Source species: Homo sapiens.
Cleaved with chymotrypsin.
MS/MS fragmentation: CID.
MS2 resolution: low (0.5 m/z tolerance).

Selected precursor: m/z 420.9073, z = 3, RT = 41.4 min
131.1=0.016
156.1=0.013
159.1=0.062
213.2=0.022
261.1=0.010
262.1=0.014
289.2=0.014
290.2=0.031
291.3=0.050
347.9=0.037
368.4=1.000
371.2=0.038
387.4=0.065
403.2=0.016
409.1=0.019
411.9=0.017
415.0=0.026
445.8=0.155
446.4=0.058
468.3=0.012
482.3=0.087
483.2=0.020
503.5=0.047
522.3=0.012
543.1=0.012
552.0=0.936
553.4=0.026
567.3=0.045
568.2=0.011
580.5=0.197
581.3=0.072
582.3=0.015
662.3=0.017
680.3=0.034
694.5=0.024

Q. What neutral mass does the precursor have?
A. First m/z − 1.00728, then × 3: 1259.700 Da.

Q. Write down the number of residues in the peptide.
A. Its length is 12 residues.

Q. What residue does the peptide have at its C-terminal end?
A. Histidine (H)

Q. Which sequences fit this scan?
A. TGPDPVLVGRLH
Reliability: 99%
Other candidates: none found

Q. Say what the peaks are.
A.
159.1: b_2
213.2: y_3++
291.3: y_5++
347.9: y_6++
368.4: y_10+++
371.2: b_4
415.0: precursor-H2O+++
445.8: y_8++
482.3: y_4
483.2: y_4 iso1
503.5: y_9++
552.0: y_10++
553.4: b_11++
567.3: b_6
568.2: b_6 iso1
580.5: y_11++
680.3: b_7
694.5: y_6

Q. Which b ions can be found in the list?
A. b2, b4, b6, b7 and b11.

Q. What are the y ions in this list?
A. y3, y4, y5, y6, y8, y9, y10 and y11.

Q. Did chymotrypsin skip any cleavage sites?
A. Missed cleavage count: 2; located after L7 and L11.